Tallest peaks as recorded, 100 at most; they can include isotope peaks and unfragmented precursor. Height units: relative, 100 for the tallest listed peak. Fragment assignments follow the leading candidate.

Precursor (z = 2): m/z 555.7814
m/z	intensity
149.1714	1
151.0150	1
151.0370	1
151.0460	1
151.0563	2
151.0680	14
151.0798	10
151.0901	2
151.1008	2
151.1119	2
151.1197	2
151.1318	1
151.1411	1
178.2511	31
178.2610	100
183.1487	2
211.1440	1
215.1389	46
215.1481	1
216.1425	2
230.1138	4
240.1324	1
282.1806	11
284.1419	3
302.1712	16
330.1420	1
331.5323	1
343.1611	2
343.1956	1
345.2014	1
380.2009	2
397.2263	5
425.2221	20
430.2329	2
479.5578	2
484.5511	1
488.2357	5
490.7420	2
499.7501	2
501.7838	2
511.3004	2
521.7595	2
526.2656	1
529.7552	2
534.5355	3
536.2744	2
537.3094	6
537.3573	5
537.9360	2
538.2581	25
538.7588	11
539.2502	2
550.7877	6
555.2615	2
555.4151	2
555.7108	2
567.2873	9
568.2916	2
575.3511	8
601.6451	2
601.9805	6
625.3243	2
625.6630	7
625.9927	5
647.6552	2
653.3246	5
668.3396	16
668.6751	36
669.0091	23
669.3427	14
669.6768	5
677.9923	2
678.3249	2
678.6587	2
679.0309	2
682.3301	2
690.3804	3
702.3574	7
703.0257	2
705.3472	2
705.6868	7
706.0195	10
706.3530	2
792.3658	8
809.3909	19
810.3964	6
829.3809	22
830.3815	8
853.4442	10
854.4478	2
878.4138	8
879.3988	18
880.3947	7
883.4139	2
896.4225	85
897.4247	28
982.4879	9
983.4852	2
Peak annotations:
215.1389 → y2+ +PV
302.1712 → y3+ +S
430.2329 → y4+ +Q
829.3809 → y8+
211.1440 → b2+ +PI
282.1806 → b3+ +A
567.2873 → b6+ +NGN
809.3909 → b8+ +NQ
896.4225 → b9+ +S
526.2656 → y5-H2O+
792.3658 → b8-NH3+
878.4138 → b9-H2O+
879.3988 → b9-NH3+
183.1487 → a2+
330.1420 → int. NQS
216.1425 → y2+ iso1
568.2916 → b6+ iso1
810.3964 → b8+ iso1
830.3815 → y8+ iso1
880.3947 → b9-NH3+ iso1
897.4247 → b9+ iso1
Best match: PIANGNNQSPV
Conf.: firm
Modifications: none | Mass error: +1.5 ppm | Intensity explained: 38% | Bond coverage: 6 of 10 | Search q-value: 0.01 | Source protein: Carbonic anhydrase 1 (CA1, P00915) | Residues: 22-32 | Species: Homo sapiens | Measured neutral mass: 1109.548 Da | Residues the ladder does not order: P1-I2, N4-N6, P10-V11

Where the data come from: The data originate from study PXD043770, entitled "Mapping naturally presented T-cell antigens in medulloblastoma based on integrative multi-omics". Sampled organism(s): Homo sapiens. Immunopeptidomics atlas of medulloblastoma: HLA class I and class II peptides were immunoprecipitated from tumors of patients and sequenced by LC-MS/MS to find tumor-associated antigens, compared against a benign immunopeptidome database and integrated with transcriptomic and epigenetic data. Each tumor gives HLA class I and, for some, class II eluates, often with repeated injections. Experimental condition: material: brain tumor tissue; clinical group: medulloblastoma; extract: HLA class I immunoprecipitation (W6/32). These peptides were analyzed without prior protease digestion. MS2 spectra: CID, acquired on Orbitrap Fusion Lumos.